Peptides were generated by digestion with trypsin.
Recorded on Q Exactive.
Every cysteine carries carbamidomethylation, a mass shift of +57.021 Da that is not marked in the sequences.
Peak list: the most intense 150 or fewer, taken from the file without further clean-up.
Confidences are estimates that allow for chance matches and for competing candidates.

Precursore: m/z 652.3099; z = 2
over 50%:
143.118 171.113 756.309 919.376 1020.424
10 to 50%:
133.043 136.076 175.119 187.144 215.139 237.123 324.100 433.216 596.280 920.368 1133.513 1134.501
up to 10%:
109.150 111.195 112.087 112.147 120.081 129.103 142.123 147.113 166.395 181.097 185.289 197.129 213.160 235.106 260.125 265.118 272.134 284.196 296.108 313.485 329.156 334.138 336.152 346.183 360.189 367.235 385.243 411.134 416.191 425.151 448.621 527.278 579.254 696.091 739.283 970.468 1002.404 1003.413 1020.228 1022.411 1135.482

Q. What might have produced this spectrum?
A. AVITYCYSGNR
Confidence in the match: high, 99%
Close rivals: n/a

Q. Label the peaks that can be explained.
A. 112.087 imm. R-NH3; 133.043 imm. C(cam); 136.076 imm. Y; 143.118 a(2); 171.113 b(2); 175.119 y(1); 187.144 int(IT-CO); 197.129 int(IT-H2O); 213.160 int(VI); 215.139 int(IT); 237.123 int(TY-CO); 265.118 int(TY); 272.134 y(2)-NH3; 284.196 b(3); 296.108 int(YC-CO); 324.100 int(YC); 329.156 y(3)-NH3; 346.183 y(3); 367.235 b(4)-H2O; 385.243 b(4); 411.134 int(CYS); 416.191 y(4)-NH3; 425.151 int(TYC); 433.216 y(4); 579.254 y(5)-NH3; 596.280 y(5); 739.283 y(6)-NH3; 756.309 y(6); 919.376 y(7); 1002.404 y(8)-H2O; 1003.413 y(8)-H2O isotope; 1020.424 y(8); 1133.513 y(9)

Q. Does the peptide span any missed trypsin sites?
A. None.